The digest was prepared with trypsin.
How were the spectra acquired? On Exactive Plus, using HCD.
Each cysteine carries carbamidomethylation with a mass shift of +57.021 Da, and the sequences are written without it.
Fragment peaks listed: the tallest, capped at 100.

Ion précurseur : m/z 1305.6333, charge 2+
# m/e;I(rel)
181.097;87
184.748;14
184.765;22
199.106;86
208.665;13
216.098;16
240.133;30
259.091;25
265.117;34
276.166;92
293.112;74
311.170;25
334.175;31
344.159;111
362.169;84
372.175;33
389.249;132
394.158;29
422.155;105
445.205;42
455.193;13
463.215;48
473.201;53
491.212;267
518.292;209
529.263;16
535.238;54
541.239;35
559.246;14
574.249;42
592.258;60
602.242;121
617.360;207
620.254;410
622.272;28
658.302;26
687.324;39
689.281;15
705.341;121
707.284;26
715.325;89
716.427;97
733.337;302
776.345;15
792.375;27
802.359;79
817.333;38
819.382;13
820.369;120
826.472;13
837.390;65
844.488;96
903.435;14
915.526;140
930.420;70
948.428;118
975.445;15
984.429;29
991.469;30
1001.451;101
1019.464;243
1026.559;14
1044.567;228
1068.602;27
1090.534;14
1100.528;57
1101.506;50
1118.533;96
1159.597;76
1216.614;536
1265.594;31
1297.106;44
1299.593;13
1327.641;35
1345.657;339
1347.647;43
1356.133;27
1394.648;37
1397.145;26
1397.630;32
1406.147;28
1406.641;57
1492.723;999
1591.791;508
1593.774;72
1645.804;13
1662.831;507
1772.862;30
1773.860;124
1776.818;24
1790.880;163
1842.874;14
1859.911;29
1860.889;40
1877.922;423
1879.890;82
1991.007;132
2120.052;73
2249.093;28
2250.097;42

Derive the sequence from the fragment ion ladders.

Since the precursor at m/z 1305.6333 has charge 2+, its neutral mass is 2609.252 Da.

Reading the y ions from the C-terminus, with water plus a proton (19.018) as the start:
y2 276.166: +257.148 = a mass that would fit E + K, or R + T
y3 389.249: +113.083 = L/I
y4 518.292: +129.043 = E
y5 617.360: +99.068 = V
y6 716.427: +99.067 = V
y7 844.488: +128.061 = Q
y8 915.526: +71.038 = A
y9 1044.567: +129.041 = E
y10 1159.597: +115.030 = D
y11 1216.614: +57.017 = G
y12 1345.657: +129.043 = E
y13 1492.723: +147.066 = F
y14 1591.791: +99.068 = V
y15 1662.831: +71.040 = A
y16 1790.880: +128.049 = Q
y17 1877.922: +87.042 = S
y18 1991.007: +113.085 = L/I
y19 2120.052: +129.045 = E
y20 2249.093: +129.041 = E
Subtracting the last y ion from MH+: 361.17 = a gap, not read here

b series (read from the N-terminus; start 1.007, a proton):
b2 199.106: +198.099 = a mass that would fit P + T
b3 362.169: +163.063 = Y
b4 491.212: +129.043 = E
b5 620.254: +129.042 = E
b6 733.337: +113.083 = L/I
b7 820.369: +87.032 = S
b8 948.428: +128.059 = Q
b9 1019.464: +71.036 = A
b10 1118.533: +99.069 = V
b11 1265.594: +147.061 = F
b12 1394.648: +129.054 = E

From these steps alone: [198.099 Da]YEELSQAVFEGDEAQVVEL[257.148 Da]. Each L may be isoleucine.

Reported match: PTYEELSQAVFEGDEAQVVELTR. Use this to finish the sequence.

PT accounts for the 198.099 gap (calc. 198.100).
TR accounts for the 257.148 gap (calc. 257.149).
Calculated mass 2609.250 Da; observed 2609.252 Da.

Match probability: 0.99
Fragment matches: 181.097: b2-H2O, 199.106: b2, 216.098: int SQ, 259.091: int EE, 265.117: int TY, 276.166: y2, 293.112: int YE, 334.175: a3, 344.159: b3-H2O, 362.169: b3, 372.175: int EEL, 389.249: y3, 394.158: int TYE, 422.155: int YEE, 463.215: a4, 473.201: b4-H2O, 491.212: b4, 518.292: y4, 535.238: int YEEL, 592.258: a5, 602.242: b5-H2O, 617.360: y5, 620.254: b5, 705.341: a6, 715.325: b6-H2O, 716.427: y6, 733.337: b6, 792.375: a7, 802.359: b7-H2O, 820.369: b7, 826.472: y7-H2O, 844.488: y7, 915.526: y8, 930.420: b8-H2O, 948.428: b8, 991.469: a9, 1001.451: b9-H2O, 1019.464: b9, 1026.559: y9-H2O, 1044.567: y9, 1090.534: a10, 1100.528: b10-H2O, 1101.506: b10-NH3, 1118.533: b10, 1159.597: y10, 1216.614: y11, 1265.594: b11, 1297.106: precursor-NH3++, 1327.641: y12-H2O, 1345.657: y12, 1394.648: b12, 1492.723: y13, 1591.791: y14, 1645.804: y15-NH3, 1662.831: y15, 1772.862: y16-H2O, 1773.860: y16-NH3, 1790.880: y16, 1859.911: y17-H2O, 1860.889: y17-NH3, 1877.922: y17, 1991.007: y18, 2120.052: y19, 2249.093: y20, 2250.097: y20 isotope